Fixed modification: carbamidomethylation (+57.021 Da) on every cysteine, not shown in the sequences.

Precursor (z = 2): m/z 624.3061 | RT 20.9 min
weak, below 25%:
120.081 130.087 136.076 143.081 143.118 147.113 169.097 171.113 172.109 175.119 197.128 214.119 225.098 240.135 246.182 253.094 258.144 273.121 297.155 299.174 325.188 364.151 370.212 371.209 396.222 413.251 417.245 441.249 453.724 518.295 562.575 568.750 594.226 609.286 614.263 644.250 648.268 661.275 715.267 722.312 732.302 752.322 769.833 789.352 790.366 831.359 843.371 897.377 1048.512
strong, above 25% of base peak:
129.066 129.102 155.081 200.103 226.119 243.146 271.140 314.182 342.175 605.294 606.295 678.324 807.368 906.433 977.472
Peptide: AGAAAVECTGNVK
Estimated probability: 99%
Mods: only the fixed ones | Precursor error: +0.0 ppm | Intensity explained: 69% | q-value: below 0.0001 | Protein's organism: Dicentrarchus labrax | Observed mass: 1246.598 Da | Residues whose order the peaks leave open: A1-G2, G10-N11
Explained peaks:
807.368,y7
200.103,b3
906.433,y8
271.140,b4
977.472,y9
342.175,b5
678.324,y6
129.102,y1-H2O
243.146,a4
129.066,b2
314.182,a5
147.113,y1
1048.512,y10
143.081,int AA
417.245,y4
789.352,y7-H2O
518.295,y5
130.087,y1-NH3
214.119,int NV
171.113,int AV
143.118,int AV-CO
831.359,b9
441.249,b6
246.182,y2
413.251,a6
453.724,y8²⁺
172.109,a3
273.121,int TGN

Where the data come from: Sample species: Dicentrarchus labrax. Recorded for this sample: material: blood serum. Enzyme: trypsin. Instrument | Orbitrap Exploris 480.